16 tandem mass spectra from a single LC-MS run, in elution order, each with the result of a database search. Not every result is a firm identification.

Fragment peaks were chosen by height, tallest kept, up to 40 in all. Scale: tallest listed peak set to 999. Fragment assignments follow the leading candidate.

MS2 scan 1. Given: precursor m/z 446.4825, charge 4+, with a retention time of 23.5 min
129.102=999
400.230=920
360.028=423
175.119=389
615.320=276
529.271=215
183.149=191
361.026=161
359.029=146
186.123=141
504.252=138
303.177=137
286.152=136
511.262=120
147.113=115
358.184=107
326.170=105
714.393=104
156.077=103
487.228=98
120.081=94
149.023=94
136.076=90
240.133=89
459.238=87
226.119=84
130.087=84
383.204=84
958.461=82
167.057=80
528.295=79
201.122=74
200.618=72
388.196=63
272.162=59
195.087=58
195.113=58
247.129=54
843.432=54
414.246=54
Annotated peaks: {"y1+ +R": 175.119, "y2+ +Q": 303.177, "y3+ +P": 400.230, "y3++": 200.618, "y4+ +E": 529.271, "y6+ +GK": 714.393, "y7+ +E": 843.432, "y8+ +D": 958.461, "b3+ +SNR": 358.184, "b4+ +E": 487.228, "b5+ +K": 615.320, "y2-NH3+": 286.152, "y3-NH3+": 383.204, "y4-H2O+": 511.262, "int. GK": 186.123, "int. PQ": 226.119, "int. PLD": 326.170, "int. REK": 414.246}
Assignment: SNREKPLDEGKEPQR - secure
Elemental formula: C73H123N25O27 | Bond coverage: 10 of 14 | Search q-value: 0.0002

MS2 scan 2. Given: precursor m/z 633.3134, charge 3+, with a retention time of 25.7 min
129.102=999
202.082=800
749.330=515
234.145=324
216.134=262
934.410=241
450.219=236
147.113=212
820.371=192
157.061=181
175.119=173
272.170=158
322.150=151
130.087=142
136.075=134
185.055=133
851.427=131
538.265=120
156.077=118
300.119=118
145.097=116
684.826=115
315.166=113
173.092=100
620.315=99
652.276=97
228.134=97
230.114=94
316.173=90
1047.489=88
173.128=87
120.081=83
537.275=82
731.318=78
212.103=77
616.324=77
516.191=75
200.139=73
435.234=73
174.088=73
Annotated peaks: {"y1+ +K": 147.113, "y2+ +S": 234.145, "y4+ +SE": 450.219, "y6+ +SD": 652.276, "y7+ +P": 749.330, "y8+ +A": 820.371, "y9+ +N": 934.410, "y10+ +I": 1047.489, "y13++ +PSH": 684.826, "b2+ +SN": 202.082, "b3+ +L": 315.166, "y1-H2O+": 129.102, "y1-NH3+": 130.087, "y2-H2O+": 216.134, "y3-H2O++": 173.092, "y7-H2O+": 731.318, "b2-NH3+": 185.055, "a2+": 174.088, "int. NL-CO": 200.139, "int. NL": 228.134, "int. PSD": 300.119, "int. PSH": 322.150, "int. PSHI": 435.234, "int. PSDSE": 516.191, "int. PSHINA": 620.315}
Assignment: SNLSKPSHINAPSDSESK - secure
Elemental formula: C78H128N24O31 | Bond coverage: 11 of 17 | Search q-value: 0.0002

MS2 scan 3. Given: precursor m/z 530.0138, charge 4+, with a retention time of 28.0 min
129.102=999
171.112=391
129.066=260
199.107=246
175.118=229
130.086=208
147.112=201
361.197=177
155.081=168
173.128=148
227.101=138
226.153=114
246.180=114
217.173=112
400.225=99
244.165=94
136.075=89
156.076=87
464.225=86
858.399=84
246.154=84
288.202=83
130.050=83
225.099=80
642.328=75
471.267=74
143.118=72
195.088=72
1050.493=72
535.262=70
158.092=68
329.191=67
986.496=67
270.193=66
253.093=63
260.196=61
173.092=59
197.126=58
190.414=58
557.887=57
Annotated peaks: {"y1+ +R": 175.118, "y2+ +A": 246.154, "y4+ +AM[Oxidation]": 464.225, "y5+ +A": 535.262, "y10+": 1050.493, "b2+ +AG": 129.066, "y1-NH3+": 158.092, "y3-CH4SO+": 329.191, "y4-CH4SO+": 400.225, "y5-CH4SO+": 471.267, "y7-CH4SO+": 642.328, "y9-CH4SO+": 858.399, "y10-CH4SO+": 986.496}
Assignment: AGAPTPESDKLKSEGNAAM[Oxidation]AR - probable
Elemental formula: C86H145N27O33S | Bond coverage: 6 of 20 | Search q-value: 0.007

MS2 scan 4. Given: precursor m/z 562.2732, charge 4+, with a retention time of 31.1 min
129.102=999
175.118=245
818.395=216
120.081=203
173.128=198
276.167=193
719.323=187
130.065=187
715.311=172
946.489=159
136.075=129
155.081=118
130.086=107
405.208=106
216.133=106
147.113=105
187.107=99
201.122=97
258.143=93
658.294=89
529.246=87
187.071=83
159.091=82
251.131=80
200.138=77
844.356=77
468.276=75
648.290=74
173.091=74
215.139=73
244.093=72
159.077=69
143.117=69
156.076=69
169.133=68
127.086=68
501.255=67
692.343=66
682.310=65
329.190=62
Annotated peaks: {"y1+ +R": 175.118, "y2+ +T": 276.167, "y3+ +E": 405.208, "y5+ +NE": 648.290, "y6+ +A": 719.323, "y7+ +V": 818.395, "y8+ +K": 946.489, "b4+": 529.246, "b5+ +E": 658.294, "b6+ +G": 715.311, "b7+ +E": 844.356, "a4+": 501.255, "Imm-W": 159.091}
Assignment: GREWEGESGPSKKVANEETR - secure
Elemental formula: C93H148N30O35 | Bond coverage: 11 of 19 | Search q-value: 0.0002

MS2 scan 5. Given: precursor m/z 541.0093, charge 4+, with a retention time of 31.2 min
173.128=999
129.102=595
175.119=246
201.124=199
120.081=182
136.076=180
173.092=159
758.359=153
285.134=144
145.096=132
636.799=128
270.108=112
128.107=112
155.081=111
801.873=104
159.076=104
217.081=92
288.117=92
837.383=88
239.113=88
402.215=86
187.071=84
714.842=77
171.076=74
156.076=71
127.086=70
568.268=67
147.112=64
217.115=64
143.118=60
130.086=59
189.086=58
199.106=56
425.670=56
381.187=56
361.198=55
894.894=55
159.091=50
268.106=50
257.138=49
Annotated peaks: {"y1+ +R": 175.119, "y10++": 568.268, "y11++ +H": 636.799, "y13++ +GV": 714.842, "y14++ +S": 758.359, "y15++ +S": 801.873, "y16++ +A": 837.383, "y17++ +D": 894.894, "b2+ +SI": 201.124, "a2+": 173.128, "int. AT-CO": 145.096, "int. AT-H2O": 155.081, "int. AS": 159.076, "int. ST-H2O": 171.076, "int. AT": 173.092, "int. DA": 187.071, "int. ST": 189.086, "int. TD": 217.081, "int. ATD-H2O": 270.108, "int. ATD": 288.117, "int. SGVH": 381.187}
Assignment: SIATDASSGVHAEESAESTRR - probable
Elemental formula: C85H141N29O37 | Bond coverage: 9 of 20 | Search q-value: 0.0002 | Source protein: Protein phosphatase 2C homolog C10F6.17c (ALT_8436, A0AAN4PQW2) | Protein positions: 41-61

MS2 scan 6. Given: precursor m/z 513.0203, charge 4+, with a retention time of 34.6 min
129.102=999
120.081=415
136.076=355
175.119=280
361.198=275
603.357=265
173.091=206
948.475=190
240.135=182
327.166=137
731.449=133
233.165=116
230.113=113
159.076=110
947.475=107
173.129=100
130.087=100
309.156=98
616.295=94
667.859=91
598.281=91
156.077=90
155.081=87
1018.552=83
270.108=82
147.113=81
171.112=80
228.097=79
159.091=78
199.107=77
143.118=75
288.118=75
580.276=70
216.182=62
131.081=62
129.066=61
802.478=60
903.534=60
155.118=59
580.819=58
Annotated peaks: {"y1+ +R": 175.119, "y6+": 603.357, "y7+ +K": 731.449, "y8+ +A": 802.478, "y9+ +T": 903.534, "y10+ +D": 1018.552, "y12++ +AA": 580.819, "y14++ +SS": 667.859, "b6+": 616.295, "b2-H2O+": 240.135, "b6-H2O+": 598.281, "int. SAA": 230.113, "int. ASE-H2O": 270.108, "int. ASE": 288.118}
Assignment: EKASEAVSSAADTAKGAATKR - probable
Elemental formula: C83H145N27O33 | Bond coverage: 9 of 20 | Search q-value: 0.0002

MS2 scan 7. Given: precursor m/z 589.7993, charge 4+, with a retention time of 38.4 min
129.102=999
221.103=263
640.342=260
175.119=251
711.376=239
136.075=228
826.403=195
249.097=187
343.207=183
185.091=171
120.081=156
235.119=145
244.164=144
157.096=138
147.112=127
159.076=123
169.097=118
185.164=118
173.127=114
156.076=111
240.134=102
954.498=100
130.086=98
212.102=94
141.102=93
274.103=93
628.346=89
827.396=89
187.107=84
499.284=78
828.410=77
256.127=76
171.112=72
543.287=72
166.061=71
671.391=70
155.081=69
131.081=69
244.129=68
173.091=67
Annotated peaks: {"y1+ +R": 175.119, "y3+ +PA": 343.207, "y5+ +AE": 543.287, "y6+ +P": 640.342, "y7+ +A": 711.376, "y8+ +D": 826.403, "y9+ +K": 954.498, "b6+": 628.346, "int. APA": 240.134, "int. SAD": 274.103}
Assignment: RKNASAAESADVAMKDAPAEPAR - probable
Elemental formula: C96H162N32O35S | Bond coverage: 8 of 22 | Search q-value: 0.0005

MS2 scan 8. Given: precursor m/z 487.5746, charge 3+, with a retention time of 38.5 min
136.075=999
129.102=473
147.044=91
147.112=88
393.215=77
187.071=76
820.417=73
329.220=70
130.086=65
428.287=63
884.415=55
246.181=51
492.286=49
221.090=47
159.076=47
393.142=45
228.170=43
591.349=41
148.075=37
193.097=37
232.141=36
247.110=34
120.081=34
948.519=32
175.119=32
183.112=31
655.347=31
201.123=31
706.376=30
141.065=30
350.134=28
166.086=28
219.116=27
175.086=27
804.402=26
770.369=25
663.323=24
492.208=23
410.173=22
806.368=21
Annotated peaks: {"y1+ +K": 147.112, "y2+ +V": 246.181, "y3+ +M[Oxidation]": 393.215, "y4+ +V": 492.286, "y5+ +Y": 655.347, "y6+ +D": 770.369, "y7+ +N": 884.415, "b2+ +YG": 221.090, "b3+ +E": 350.134, "b7+": 806.368, "y1-H2O+": 129.102, "y1-NH3+": 130.086, "y2-H2O+": 228.170, "y3-CH4SO+": 329.220, "y4-CH4SO+": 428.287, "y5-CH4SO+": 591.349, "y6-CH4SO+": 706.376, "y7-CH4SO+": 820.417, "y8-CH4SO+": 948.519, "a2+": 193.097, "int. GE-CO": 159.076, "int. GE": 187.071, "int. VM[Oxidation]-CO": 219.116, "int. VM[Oxidation]": 247.110, "int. NDY": 393.142, "int. YVM[Oxidation]": 410.173, "int. NDYV": 492.208, "Imm-Y": 136.075}
Assignment: YGEVKNDYVM[Oxidation]VK - secure
Elemental formula: C65H101N15O21S | Bond coverage: 9 of 11 | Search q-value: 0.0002

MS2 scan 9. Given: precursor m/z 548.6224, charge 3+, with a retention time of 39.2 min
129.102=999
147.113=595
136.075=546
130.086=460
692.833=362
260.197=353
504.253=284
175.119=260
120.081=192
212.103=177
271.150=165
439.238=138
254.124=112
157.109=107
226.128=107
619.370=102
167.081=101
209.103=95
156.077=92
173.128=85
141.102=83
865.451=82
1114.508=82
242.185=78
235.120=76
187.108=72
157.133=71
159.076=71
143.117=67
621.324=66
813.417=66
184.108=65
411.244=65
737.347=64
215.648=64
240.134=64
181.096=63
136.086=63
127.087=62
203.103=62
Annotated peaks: {"y1+ +K": 147.113, "y2+ +L": 260.197, "b2+ +RN": 271.150, "b4+ +PA": 439.238, "b9++": 504.253, "b12++ +YVD": 692.833, "y1-H2O+": 129.102, "y1-NH3+": 130.086, "y2-H2O+": 242.185, "b2-NH3+": 254.124, "a4+": 411.244, "int. NP-CO": 184.108, "int. NP": 212.103, "int. APA": 240.134, "Imm-Y": 136.075}
Assignment: RNPAPAREDYVDLK - probable
Elemental formula: C71H114N22O23 | Bond coverage: 5 of 13 | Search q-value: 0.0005

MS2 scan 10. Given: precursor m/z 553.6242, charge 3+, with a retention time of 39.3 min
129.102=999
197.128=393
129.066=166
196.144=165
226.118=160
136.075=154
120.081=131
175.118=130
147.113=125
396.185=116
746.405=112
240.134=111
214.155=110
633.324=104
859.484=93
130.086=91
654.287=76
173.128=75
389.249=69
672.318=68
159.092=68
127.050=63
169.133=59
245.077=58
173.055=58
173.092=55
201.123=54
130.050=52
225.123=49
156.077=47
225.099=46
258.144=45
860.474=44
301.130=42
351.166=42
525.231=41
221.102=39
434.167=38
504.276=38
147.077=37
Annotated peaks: {"y1+ +K": 147.113, "y3+ +NK": 389.249, "y4+ +D": 504.276, "y5+ +E": 633.324, "y6+ +L": 746.405, "y7+ +L": 859.484, "y1-H2O+": 129.102, "y1-NH3+": 130.086, "b2-NH3+": 225.123, "b4-H2O+": 396.185, "b5-H2O+": 525.231, "a2+": 214.155}
Assignment: QIGDEEKLLEDNKK - probable
Elemental formula: C70H119N19O27 | Bond coverage: 6 of 13 | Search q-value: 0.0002

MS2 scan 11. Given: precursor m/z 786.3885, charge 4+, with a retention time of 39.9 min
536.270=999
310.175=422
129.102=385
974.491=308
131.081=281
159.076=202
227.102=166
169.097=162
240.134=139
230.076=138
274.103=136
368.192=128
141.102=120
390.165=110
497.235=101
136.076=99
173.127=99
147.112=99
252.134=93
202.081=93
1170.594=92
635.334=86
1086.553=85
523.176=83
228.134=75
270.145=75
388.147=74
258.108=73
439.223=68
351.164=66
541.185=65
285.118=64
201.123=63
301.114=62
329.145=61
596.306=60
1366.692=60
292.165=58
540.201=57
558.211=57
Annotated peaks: {"y1+ +K": 147.112, "y2+ +Y": 310.175, "y4+ +PE": 536.270, "y5+ +V": 635.334, "y9+": 974.491, "y20++": 1086.553, "y22++ +PA": 1170.594, "b2+ +SA": 159.076, "b3+ +D": 274.103, "b4+ +N": 388.147, "y1-H2O+": 129.102, "y2-H2O+": 292.165, "b6-H2O+": 558.211, "a2+": 131.081, "int. PA-CO": 141.102, "int. PA": 169.097, "int. TV-CO": 173.127, "int. TV": 201.123, "int. NS": 202.081, "int. PE": 227.102, "int. VQ": 228.134, "int. DN": 230.076, "int. PAA": 240.134, "int. QE": 258.108, "int. ADN": 301.114, "int. AQE": 329.145, "int. QPAA": 368.192, "int. PEY": 390.165, "int. PAAQE": 497.235, "int. PAAQEV": 596.306, "Imm-Y": 136.076}
Assignment: SADNSTVQPAAQEVNGEVKKDPNGAVPEYK - probable
Elemental formula: C133H212N38O50 | Bond coverage: 10 of 29 | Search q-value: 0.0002 | Source protein: Thioredoxin reductase (CNMCM8927_006467, A0AAN6BPT9) | Protein positions: 339-368

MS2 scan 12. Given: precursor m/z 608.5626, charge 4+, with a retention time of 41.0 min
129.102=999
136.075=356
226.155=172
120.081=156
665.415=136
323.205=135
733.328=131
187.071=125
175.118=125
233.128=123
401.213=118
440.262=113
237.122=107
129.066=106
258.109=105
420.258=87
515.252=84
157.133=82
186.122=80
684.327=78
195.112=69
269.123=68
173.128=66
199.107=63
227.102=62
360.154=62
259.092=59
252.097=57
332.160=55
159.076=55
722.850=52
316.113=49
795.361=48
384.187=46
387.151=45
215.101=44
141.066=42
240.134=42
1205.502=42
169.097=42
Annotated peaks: {"y1+ +R": 175.118, "y3+ +PE": 401.213, "y4+ +N": 515.252, "y6+ +SM": 733.328, "y10+": 1205.502, "y3-NH3+": 384.187, "a2+": 129.102, "int. KPP": 323.205, "int. KPPP": 420.258}
Assignment: GVKPPPKPEPAKDDLESMNPER - uncertain

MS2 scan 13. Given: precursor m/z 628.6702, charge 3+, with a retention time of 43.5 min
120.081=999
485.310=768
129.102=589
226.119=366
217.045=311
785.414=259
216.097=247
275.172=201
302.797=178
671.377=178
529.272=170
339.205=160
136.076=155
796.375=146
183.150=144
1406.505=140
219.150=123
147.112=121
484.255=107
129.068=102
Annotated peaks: {"y1+ +K": 147.112, "y3+ +GA": 275.172, "y5+ +PL": 485.310, "y7+ +GE": 671.377, "y8+ +N": 785.414, "b2+ +NT": 216.097, "b5+ +NKA": 529.272, "y1-H2O+": 129.102, "int. PQ": 226.119, "int. PLGA": 339.205, "Imm-F": 120.081}
Assignment: NTNKAPQVFVNGEPLGAK - probable
Elemental formula: C83H134N24O26 | Bond coverage: 7 of 17 | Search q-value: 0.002

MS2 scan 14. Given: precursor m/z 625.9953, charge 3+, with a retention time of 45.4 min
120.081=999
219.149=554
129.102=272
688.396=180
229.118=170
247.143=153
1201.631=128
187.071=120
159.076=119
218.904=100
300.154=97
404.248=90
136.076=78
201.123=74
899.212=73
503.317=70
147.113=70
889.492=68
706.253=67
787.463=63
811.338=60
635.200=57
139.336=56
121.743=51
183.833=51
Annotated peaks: {"y1+ +K": 147.113, "y3+ +KE": 404.248, "y4+ +V": 503.317, "y6+ +GQ": 688.396, "y7+ +V": 787.463, "y11+": 1201.631, "b2+ +FV": 247.143, "y1-H2O+": 129.102, "a2+": 219.149, "int. DA-CO": 159.076, "int. DA": 187.071, "int. TV": 201.123, "int. ID": 229.118, "int. IDA": 300.154, "Imm-F": 120.081}
Assignment: FVIDAEPSETVGQVKEK - probable
Elemental formula: C83H134N20O29 | Bond coverage: 7 of 16 | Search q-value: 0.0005

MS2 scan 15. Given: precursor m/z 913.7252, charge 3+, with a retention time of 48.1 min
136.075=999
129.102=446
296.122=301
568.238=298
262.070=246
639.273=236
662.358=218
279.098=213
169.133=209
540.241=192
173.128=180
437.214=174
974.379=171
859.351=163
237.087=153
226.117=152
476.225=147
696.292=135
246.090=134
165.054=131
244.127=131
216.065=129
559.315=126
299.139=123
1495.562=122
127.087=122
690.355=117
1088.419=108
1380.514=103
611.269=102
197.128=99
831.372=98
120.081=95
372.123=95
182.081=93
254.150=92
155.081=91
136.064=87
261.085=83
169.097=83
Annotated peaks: {"y1+ +Y": 182.081, "y2+ +N": 296.122, "b5+": 568.238, "b6+ +A": 639.273, "b7+ +G": 696.292, "b8+ +Y": 859.351, "b9+ +D": 974.379, "b11+ +GG": 1088.419, "b13+ +YE": 1380.514, "b14+ +D": 1495.562, "y2-NH3+": 279.098, "a2+": 173.128, "a5+": 540.241, "int. PG-CO": 127.087, "int. PG": 155.081, "int. PV-CO": 169.133, "int. PV": 197.128, "int. AGP": 226.117, "int. DK": 244.127, "int. MN": 246.090, "int. GPV": 254.150, "int. PGPGGA": 437.214, "Imm-Y": 136.075}
Assignment: SLDDHAGYDGGYEDKPGPGGAGPVMNY - probable
Elemental formula: C118H167N31O43S | Bond coverage: 10 of 26 | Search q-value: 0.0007

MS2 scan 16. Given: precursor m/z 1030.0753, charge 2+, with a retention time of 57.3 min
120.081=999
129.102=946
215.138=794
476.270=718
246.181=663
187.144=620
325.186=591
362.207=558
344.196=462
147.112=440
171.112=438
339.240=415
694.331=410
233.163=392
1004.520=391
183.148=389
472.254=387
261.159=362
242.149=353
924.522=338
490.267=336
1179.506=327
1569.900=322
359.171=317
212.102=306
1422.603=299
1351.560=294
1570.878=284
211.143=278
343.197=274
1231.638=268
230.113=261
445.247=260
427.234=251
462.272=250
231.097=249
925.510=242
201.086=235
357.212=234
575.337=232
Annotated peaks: {"y1+ +K": 147.112, "y2+ +V": 246.181, "y4+ +TE": 476.270, "y5+ +V": 575.337, "y10+": 1004.520, "y12+ +NI": 1231.638, "b2+ +LG": 171.112, "b3+ +A": 242.149, "b4+ +T": 343.197, "b5+ +F": 490.267, "y1-H2O+": 129.102, "y3-H2O+": 357.212, "b4-H2O+": 325.186, "b5-H2O+": 472.254, "b9-H2O+": 924.522, "b9-NH3+": 925.510, "a5+": 462.272, "int. PI-CO": 183.148, "int. AE": 201.086, "int. PI": 211.143, "int. GAT-H2O": 212.102, "int. GAT": 230.113, "int. TE": 231.097, "int. PIK": 339.240, "Imm-F": 120.081}
Assignment: LGATFPIKNISAAEAVTEVK - secure
Elemental formula: C93H155N23O29 | Bond coverage: 10 of 19 | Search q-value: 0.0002

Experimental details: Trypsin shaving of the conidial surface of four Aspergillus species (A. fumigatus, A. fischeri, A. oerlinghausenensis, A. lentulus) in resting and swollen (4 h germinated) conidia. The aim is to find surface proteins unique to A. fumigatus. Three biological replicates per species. Conditions of this sample: material: conidial surface peptides (trypsin shaving); medium: potato dextrose agar. Proteins were digested with trypsin. The peptides were measured on Q Exactive HF.